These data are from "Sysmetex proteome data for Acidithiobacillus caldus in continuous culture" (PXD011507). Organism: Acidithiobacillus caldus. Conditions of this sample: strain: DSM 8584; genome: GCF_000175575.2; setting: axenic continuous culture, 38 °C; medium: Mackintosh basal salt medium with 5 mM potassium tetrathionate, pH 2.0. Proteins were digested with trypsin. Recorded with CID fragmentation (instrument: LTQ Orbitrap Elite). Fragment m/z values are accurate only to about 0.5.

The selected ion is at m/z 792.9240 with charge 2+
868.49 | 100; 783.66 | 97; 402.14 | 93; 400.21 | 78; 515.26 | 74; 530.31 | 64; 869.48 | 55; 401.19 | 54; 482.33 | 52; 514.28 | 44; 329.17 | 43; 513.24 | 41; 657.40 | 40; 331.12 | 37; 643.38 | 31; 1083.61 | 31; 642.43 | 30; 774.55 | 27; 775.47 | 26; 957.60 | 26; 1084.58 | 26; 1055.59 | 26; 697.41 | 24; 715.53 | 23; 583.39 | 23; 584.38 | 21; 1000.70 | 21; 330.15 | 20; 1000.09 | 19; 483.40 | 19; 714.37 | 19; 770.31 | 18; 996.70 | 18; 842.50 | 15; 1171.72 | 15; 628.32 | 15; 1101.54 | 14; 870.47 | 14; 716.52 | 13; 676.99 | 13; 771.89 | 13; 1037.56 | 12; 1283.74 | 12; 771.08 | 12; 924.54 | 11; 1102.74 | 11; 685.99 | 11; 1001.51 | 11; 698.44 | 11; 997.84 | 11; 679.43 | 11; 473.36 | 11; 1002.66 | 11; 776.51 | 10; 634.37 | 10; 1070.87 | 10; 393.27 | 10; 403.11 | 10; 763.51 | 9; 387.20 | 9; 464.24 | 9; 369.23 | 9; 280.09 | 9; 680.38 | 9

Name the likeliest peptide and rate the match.
VDQATLDQAIGNIAR
How sure: secure, 99%

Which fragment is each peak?
473.36 [y(4)], 515.26 [b(5)], 530.31 [y(5)], 628.32 [b(6)], 643.38 [y(6)], 685.99 [y(13)(2+)], 697.41 [y(7)-NH3], 698.44 [y(7)-NH3 iso1], 714.37 [y(7)], 783.66 [precursor-H2O(2+)], 842.50 [y(8)], 924.54 [b(9)-H2O], 957.60 [y(9)], 1037.56 [b(10)-H2O], 1055.59 [b(10)], 1171.72 [y(11)]

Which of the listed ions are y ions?
y4, y5, y6, y7, y8, y9, y11 and y13.

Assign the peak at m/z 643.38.
m/z 643.38 = y(6); the last 6 residues (IGNIAR), charge 1+.